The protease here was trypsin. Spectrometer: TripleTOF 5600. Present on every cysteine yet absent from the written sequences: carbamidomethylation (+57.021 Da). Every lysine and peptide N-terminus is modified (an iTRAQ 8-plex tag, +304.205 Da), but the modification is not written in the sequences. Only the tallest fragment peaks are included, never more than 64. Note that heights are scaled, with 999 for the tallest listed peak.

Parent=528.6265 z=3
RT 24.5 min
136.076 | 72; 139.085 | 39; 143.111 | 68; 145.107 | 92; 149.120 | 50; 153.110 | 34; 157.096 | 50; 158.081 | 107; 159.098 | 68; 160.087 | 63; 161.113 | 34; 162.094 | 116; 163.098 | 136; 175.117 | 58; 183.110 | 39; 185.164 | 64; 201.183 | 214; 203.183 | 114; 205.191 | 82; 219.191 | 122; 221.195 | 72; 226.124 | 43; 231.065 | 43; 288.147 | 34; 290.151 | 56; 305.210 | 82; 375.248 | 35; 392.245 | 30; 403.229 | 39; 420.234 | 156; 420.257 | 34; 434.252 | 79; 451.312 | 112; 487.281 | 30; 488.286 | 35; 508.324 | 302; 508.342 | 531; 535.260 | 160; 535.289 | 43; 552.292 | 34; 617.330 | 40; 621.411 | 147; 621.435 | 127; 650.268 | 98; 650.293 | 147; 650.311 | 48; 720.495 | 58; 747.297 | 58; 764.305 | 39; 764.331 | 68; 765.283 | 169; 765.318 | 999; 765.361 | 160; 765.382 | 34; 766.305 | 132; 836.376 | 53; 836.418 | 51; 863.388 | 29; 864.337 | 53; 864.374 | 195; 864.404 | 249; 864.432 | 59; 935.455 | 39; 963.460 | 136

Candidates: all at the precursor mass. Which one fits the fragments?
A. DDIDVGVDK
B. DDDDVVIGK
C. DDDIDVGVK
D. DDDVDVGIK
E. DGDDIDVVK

B, DDDDVVIGK. Ion types: b and y; matched: 3 for A, 10 for B, 4 for C, 8 for D and 2 for E.

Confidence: confident
Matched peaks: {"y1": 451.312, "y2": 508.342, "y3": 621.435, "y4": 720.495, "b1": 420.234, "b2": 535.260, "b3": 650.293, "b4": 765.318, "b5": 864.374, "b6": 963.460, "b4-H2O": 747.297, "a1": 392.245, "a6": 935.455, "whole tag": 305.210}